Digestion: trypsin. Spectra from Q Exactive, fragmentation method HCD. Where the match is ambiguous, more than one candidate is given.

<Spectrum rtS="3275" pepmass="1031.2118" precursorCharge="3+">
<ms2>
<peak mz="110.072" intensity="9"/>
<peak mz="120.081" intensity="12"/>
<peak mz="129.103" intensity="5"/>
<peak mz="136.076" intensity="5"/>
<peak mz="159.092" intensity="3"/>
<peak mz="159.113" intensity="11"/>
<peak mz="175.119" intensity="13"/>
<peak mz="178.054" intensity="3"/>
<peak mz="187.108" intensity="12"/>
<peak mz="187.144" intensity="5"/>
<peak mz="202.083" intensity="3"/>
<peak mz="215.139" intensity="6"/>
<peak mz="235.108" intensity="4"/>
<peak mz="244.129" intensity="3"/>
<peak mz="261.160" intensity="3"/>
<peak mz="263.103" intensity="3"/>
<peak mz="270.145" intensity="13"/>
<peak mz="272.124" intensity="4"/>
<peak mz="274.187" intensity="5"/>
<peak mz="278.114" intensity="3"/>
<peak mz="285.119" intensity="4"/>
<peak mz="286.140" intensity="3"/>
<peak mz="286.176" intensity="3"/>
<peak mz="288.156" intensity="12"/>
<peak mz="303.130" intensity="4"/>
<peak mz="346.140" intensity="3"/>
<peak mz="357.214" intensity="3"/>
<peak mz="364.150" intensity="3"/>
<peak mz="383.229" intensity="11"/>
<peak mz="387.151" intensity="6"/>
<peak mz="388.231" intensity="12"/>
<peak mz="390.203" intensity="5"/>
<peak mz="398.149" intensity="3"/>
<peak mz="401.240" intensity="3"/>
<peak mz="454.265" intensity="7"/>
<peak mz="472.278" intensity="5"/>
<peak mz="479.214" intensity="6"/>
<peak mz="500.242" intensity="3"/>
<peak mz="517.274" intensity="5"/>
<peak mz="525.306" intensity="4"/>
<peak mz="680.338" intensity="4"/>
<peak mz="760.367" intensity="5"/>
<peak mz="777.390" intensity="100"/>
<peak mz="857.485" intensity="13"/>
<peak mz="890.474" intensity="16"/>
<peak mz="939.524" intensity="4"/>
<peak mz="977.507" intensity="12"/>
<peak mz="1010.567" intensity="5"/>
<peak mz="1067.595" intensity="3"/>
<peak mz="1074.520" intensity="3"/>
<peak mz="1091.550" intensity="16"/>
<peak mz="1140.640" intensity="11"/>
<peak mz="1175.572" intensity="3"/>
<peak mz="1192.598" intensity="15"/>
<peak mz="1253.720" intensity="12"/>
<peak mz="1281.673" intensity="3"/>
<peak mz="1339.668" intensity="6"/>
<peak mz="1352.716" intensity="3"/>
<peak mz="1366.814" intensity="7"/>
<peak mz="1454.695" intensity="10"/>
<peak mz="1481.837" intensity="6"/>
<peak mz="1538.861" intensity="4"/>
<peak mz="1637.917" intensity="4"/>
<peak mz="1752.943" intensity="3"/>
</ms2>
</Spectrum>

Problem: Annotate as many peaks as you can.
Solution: 175.119 [y1 +R] | 274.187 [y2 +V] | 388.231 [y3 +N] | 517.274 [y4 +E] | 680.338 [y5 +Y] | 777.390 [y6 +P] | 890.474 [y7 +L] | 977.507 [y8 +S] | 1091.550 [y9 +N] | 1192.598 [y10 +T] | 1339.668 [y11 +F] | 1454.695 [y12 +D] | 187.108 [b2 +SV] | 288.156 [b3 +T] | 401.240 [b4 +L] | 472.278 [b5 +A] | 857.485 [b9] | 1140.640 [b12 +PSV] | 1253.720 [b13 +I] | 1366.814 [b14 +I] | 1481.837 [b15 +D] | 1538.861 [b16 +G] | 1637.917 [b17 +V] | 1752.943 [b18 +D] | 760.367 [y6-17] | 1074.520 [y9-17] | 1175.572 [y10-17] | 270.145 [b3-18] | 383.229 [b4-18] | 454.265 [b5-18] | 525.306 [b6-18] | 159.113 [a2] | 187.144 [internal TL-28] | 202.083 [internal NS] | 215.139 [internal TL] | 235.108 [internal DF-28] | 263.103 [internal DF] | 272.124 [internal DGV] | 285.119 [internal TNS-18] | 286.140 [internal IDG] | 286.176 [internal TLA] | 303.130 [internal TNS] | 346.140 [internal DFT-18] | 357.214 [internal TLAA] | 364.150 [internal DFT] | 387.151 [internal DGVD] | 120.081 [imm(F)] | 136.076 [imm(Y)]

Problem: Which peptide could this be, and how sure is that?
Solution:
  SVTLAAGTRPSVIIDGVDFTNSLPYENVR | almost certain

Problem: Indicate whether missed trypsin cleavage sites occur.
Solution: None were missed.